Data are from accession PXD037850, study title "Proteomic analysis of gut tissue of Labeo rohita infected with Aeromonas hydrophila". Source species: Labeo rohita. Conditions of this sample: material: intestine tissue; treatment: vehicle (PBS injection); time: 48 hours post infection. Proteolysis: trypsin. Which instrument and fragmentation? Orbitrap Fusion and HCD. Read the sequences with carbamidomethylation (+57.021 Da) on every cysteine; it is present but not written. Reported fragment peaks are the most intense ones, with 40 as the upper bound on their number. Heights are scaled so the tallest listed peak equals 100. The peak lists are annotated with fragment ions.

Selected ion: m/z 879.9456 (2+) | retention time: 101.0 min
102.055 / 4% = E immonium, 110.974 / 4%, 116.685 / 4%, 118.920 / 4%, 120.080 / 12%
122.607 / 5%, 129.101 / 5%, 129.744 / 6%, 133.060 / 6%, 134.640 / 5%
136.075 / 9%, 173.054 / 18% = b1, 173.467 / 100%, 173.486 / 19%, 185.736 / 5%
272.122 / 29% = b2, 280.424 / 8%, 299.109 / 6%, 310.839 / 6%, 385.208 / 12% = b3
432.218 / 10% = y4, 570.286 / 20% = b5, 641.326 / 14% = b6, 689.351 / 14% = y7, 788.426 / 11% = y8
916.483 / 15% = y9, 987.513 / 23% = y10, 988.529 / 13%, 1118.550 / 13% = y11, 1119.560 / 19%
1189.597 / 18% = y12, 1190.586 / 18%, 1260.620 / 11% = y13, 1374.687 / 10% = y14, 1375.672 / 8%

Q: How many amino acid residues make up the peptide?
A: 17 residues in total.

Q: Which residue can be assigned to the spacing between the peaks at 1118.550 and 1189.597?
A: The distance between the peaks is 71.047, which fits the residue mass of alanine (A), 71.037.

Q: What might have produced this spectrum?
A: [+43.0058]-EVINAAMAQVSAVAEGR, 0.90

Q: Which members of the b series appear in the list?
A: b1, b2, b3, b5 and b6.